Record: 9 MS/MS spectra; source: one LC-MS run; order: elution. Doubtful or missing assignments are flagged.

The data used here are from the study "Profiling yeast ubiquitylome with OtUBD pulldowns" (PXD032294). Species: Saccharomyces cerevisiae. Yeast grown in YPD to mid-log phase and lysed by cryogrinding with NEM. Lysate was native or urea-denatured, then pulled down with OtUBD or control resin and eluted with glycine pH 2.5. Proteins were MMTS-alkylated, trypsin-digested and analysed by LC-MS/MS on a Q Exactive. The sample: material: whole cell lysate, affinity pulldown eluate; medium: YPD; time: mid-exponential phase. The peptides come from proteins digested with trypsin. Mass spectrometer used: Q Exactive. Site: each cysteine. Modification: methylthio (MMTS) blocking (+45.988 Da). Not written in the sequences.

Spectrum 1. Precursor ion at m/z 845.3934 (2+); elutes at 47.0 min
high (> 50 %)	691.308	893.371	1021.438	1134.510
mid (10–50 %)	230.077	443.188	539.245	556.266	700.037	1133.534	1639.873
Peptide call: INDNVIQSN(deam)SNSNNR [probable]
Elemental formula: C65H108N24O29; Mass error: +0.5 ppm; Taxon: Saccharomyces cerevisiae; Order not fixed by the main ion series: I1-V5, S8-N9, S10-R15
Assigned peaks: 230.077 (int(ND)), 443.188 (int(NDNV)), 539.245 (b5-NH3+), 556.266 (b5+), 691.308 (y6+), 893.371 (y8+), 1021.438 (y9+), 1134.510 (y10+)

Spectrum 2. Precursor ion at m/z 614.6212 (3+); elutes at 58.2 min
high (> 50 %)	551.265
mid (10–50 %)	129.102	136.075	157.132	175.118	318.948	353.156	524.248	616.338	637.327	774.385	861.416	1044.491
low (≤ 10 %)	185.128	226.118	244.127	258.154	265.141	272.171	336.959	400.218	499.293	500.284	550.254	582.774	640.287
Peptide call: VGDKVN(deam)GM(ox)YSHIYGER [probable]
Elemental formula: C79H120N22O27S; Mass error: +0.2 ppm; Taxon: Saccharomyces cerevisiae; Order not fixed by the main ion series: V1-K4, N6-Y9, Y13-E15
Assigned peaks: 129.102 (a2+), 136.075 (Y immonium), 175.118 (y1+), 244.127 (a3+), 400.218 (b4+), 499.293 (b5+), 524.248 (y4+), 637.327 (y5+), 774.385 (y6+), 861.416 (y7+)

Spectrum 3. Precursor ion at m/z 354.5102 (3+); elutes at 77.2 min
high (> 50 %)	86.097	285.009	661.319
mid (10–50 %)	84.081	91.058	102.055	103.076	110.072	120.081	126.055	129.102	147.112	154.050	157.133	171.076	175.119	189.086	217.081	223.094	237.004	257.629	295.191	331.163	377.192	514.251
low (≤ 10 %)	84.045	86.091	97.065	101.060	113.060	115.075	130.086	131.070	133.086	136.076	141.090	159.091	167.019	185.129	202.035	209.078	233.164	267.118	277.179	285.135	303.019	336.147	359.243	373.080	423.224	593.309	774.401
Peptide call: SEAIFHW(ox)R [likely]
Assigned peaks: 84.045 (E-H2O immonium), 86.097 (L/I immonium), 102.055 (E immonium), 110.072 (H immonium), 120.081 (F immonium), 157.133 (int(AI-CO)), 159.091 (W immonium), 175.119 (y1+), 185.129 (int(AI)), 189.086 (a2+), 217.081 (b2+), 257.629 (y3++), 285.135 (int(FH)), 331.163 (y4++), 377.192 (y2+), 423.224 (y6++), 514.251 (y3+), 661.319 (y4+), 774.401 (y5+)

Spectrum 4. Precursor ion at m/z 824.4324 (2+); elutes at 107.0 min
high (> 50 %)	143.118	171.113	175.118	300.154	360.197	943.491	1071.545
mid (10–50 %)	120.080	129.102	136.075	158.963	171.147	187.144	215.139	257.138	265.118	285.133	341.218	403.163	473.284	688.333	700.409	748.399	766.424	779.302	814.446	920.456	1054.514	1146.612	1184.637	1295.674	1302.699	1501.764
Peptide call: GIEYLQENNIIGQR at M+1 [confident]
Elemental formula: C71H115N21O24; Taxon: Saccharomyces cerevisiae; Order not fixed by the main ion series: G1-I2, N9-I10, G12-Q13
Assigned peaks: 136.075 (Y immonium), 143.118 (a2+), 171.113 (b2+), 175.118 (y1+), 300.154 (b3+), 341.218 (int(NII)), 360.197 (y3+), 473.284 (y4+), 700.409 (y6+), 814.446 (y7+), 943.491 (y8+), 1054.514 (y9-NH3+), 1071.545 (y9+), 1184.637 (y10+)

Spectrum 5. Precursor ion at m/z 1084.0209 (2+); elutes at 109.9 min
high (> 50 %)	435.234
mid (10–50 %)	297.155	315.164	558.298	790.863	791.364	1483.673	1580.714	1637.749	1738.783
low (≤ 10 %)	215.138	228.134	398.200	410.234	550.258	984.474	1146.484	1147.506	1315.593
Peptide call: LNSITGPPATDDSYAIDPYR at M+1 [confident]
Elemental formula: C95H144N24O34; Taxon: Saccharomyces cerevisiae; Order not fixed by the main ion series: L1-N2, P8-A9, T10-D12, S13-I16, P18-R20
Assigned peaks: 215.138 (int(IT)), 228.134 (b2+), 297.155 (b3-H2O+), 315.164 (b3+), 410.234 (b4-H2O+), 435.234 (y3+), 550.258 (y4+), 790.863 (y14++), 791.364 (y14++ isotope), 984.474 (y8+), 1315.593 (y11+), 1483.673 (y13+), 1580.714 (y14+), 1637.749 (y15+), 1738.783 (y16+)

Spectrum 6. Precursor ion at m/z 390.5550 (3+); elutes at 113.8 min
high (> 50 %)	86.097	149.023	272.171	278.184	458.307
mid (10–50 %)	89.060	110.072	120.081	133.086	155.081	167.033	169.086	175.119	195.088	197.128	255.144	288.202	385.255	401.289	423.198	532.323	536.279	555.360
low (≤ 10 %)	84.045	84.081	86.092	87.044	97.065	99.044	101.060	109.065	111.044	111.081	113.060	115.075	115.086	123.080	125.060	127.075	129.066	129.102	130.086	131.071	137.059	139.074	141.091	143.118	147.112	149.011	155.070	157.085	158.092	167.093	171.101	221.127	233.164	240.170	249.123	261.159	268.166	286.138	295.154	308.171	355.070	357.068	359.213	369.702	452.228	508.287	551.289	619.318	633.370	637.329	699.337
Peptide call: HGIDLTFIPR at M+1 [confident]
Elemental formula: C54H85N15O14; Taxon: Saccharomyces cerevisiae; Order not fixed by the main ion series: H1-G2
Assigned peaks: 86.097 (L/I immonium), 110.072 (H immonium), 120.081 (F immonium), 158.092 (y1-NH3+), 167.093 (a2+), 175.119 (y1+), 195.088 (b2+), 221.127 (int(TF-CO)), 233.164 (int(FI-CO)), 249.123 (int(TF)), 255.144 (y2-NH3+), 261.159 (int(FI)), 272.171 (y2+), 286.138 (int(GID)), 308.171 (b3+), 385.255 (y3+), 423.198 (b4+), 508.287 (a5+), 532.323 (y4+), 536.279 (b5+), 619.318 (b6-H2O+), 633.370 (y5+), 637.329 (b6+)

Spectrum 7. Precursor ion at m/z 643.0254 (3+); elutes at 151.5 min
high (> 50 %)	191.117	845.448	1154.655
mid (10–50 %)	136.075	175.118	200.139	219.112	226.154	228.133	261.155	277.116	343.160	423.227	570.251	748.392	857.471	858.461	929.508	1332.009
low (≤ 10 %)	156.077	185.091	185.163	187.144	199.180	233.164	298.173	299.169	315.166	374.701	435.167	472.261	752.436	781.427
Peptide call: NLAPSISNGLIPPEFISR at M+2 [probable]
Elemental formula: C87H141N23O26; Taxon: Saccharomyces cerevisiae; Order not fixed by the main ion series: N1-L2, P4-I11, P13-S17
Assigned peaks: 175.118 (y1+), 200.139 (a2+), 228.133 (b2+), 298.173 (int(PSI)), 299.169 (b3+), 315.166 (int(ISN)), 374.701 (y6++), 423.227 (y7++), 748.392 (y6+), 845.448 (y7+)

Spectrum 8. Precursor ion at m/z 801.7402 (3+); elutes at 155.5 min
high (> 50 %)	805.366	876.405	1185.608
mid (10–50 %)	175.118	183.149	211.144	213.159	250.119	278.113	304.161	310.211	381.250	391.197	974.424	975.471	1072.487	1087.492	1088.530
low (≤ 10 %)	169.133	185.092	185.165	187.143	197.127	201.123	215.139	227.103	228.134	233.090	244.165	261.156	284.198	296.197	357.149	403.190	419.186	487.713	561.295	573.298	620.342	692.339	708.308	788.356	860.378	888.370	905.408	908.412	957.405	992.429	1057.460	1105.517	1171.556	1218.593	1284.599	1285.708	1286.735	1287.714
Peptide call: NYINDN(deam)GLSLIPLVAPSTTDER [probable]; alternatively NYIN(deam)DNGLSLIPLVAPSTTDER [unlikely]
Too few site-determining ions to place the modification firmly.
Elemental formula: C104H167N27O38; Mass error: +0.9 ppm; Taxon: Saccharomyces cerevisiae; Order not fixed by the main ion series: N1-Y2, N4-L8, P12-L13, S17-T19
Assigned peaks for the first candidate: 175.118 (y1+), 183.149 (int(IP-CO)), 185.092 (int(PS)), 185.165 (int(LV-CO)), 201.123 (int(LS)), 211.144 (int(IP)), 213.159 (int(LV)), 228.134 (int(IN)), 250.119 (a2+), 278.113 (b2+), 284.198 (int(LVA)), 304.161 (y2+), 310.211 (int(PLV)), 381.250 (int(PLVA)), 391.197 (b3+), 403.190 (y7++), 419.186 (y3+), 708.308 (y6+), 805.366 (y7+), 876.405 (y8+), 888.370 (b8-NH3+), 905.408 (b8+), 974.424 (b9-H2O+), 975.471 (y9+), 992.429 (b9+), 1087.492 (b10-H2O+), 1105.517 (b10+), 1185.608 (y11+), 1218.593 (b11+)

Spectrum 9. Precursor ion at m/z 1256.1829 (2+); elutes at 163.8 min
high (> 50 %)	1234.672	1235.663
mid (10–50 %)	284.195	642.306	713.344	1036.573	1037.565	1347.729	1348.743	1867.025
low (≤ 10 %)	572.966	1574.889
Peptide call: GLILTM(ox)GSFGGLIPTPLLATYSGSK at M+1 [probable]
Elemental formula: C115H188N26O34S; Taxon: Saccharomyces cerevisiae; Order not fixed by the main ion series: G1-I3, L4-F9, G10-L12, P14-T15, P16-L18, T20-K25
Assigned peaks: 284.195 (b3+), 642.306 (y6+), 713.344 (y7+), 1036.573 (y10+), 1234.672 (y12+), 1347.729 (y13+), 1348.743 (y13+ isotope), 1574.889 (y16+)